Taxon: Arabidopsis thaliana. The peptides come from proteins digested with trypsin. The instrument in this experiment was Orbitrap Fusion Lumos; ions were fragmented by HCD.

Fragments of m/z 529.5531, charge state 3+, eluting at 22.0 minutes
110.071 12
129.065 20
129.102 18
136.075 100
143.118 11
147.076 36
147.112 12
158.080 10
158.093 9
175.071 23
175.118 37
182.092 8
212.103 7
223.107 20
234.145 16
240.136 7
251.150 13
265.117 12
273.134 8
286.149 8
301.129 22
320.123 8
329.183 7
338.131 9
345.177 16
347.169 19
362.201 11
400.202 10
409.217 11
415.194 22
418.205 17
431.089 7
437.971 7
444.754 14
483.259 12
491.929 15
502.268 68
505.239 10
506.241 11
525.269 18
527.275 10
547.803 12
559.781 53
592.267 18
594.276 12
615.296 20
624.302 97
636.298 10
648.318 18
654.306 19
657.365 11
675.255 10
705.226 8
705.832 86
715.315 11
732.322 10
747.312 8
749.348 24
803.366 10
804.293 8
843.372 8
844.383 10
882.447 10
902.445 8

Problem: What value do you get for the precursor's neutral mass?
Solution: 1585.637 Da [(m/z − 1.00728) × 3].

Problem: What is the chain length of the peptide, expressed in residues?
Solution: A total of 12 residues.

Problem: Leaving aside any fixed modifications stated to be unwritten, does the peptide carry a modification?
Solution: Yes, this peptide carries carbamidomethylation on C4.

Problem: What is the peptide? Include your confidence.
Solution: VYHC[+57.0215]DEEEYQSK (0.99)

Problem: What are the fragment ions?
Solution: 136.075 is imm. Y, 654.306 is y5, 525.269 is y4, 129.102 is y1-H2O, 234.145 is y2, 345.177 is y3-NH3, 147.112 is y1, 110.071 is imm. H, 362.201 is y3, 400.202 is b3, 675.255 is b5, 636.298 is y5-H2O, 338.131 is b5++, 804.293 is b6